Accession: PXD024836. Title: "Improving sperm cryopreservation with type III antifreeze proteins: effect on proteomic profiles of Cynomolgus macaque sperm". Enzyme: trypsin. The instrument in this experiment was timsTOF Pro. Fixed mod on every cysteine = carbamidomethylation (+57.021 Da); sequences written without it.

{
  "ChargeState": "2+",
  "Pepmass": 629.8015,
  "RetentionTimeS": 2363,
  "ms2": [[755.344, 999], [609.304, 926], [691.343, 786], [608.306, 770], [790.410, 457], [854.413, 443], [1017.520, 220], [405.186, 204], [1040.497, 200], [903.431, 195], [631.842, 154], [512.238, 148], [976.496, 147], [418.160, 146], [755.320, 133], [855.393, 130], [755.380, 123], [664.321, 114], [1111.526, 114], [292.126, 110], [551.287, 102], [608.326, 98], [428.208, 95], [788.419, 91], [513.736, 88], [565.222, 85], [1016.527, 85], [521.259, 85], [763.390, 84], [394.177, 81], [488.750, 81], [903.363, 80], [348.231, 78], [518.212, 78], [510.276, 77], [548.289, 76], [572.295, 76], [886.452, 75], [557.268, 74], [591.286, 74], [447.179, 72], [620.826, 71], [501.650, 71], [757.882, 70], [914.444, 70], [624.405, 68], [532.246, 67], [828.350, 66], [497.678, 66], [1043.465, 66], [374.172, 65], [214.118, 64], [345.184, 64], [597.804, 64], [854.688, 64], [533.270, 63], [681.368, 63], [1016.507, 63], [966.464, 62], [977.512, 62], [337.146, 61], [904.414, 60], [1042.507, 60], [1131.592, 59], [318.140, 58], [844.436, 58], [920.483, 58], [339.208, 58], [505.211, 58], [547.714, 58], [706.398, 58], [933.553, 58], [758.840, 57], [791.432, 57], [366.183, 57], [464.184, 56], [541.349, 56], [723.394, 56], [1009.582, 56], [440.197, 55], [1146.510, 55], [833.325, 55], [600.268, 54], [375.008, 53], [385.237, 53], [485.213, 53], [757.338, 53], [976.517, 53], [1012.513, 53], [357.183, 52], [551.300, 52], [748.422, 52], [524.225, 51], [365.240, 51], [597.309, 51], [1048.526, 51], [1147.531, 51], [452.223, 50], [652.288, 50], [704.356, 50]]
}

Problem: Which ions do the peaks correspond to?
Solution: 452.223: y3, 551.300: y4, 608.306: y5, 755.344: y6, 854.413: y7, 1040.497: y8, 1111.526: y9, 405.186: b3, 591.286: y5-NH3, 691.343: y6-CH4SO, 790.410: y7-CH4SO, 976.496: y8-CH4SO, 512.238: y8-NH3++, 903.431: b8-H2O, 904.414: b8-NH3, 597.804: prec-CH4SO++

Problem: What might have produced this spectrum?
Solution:
1. FAWVM[+15.9949]GVNYR	near certain

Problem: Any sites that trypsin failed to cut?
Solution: There are none.

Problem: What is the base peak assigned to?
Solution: Ion: y6. m/z: 755.344. Corresponds to the last 6 residues (MGVNYR), charge 1+.

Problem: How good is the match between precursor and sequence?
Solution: The theoretical m/z is 629.8055, which gives an error of -6.4 ppm.

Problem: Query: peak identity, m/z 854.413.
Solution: The signal at m/z 854.413 corresponds to y7, namely the last 7 residues (VMGVNYR), charge 1+.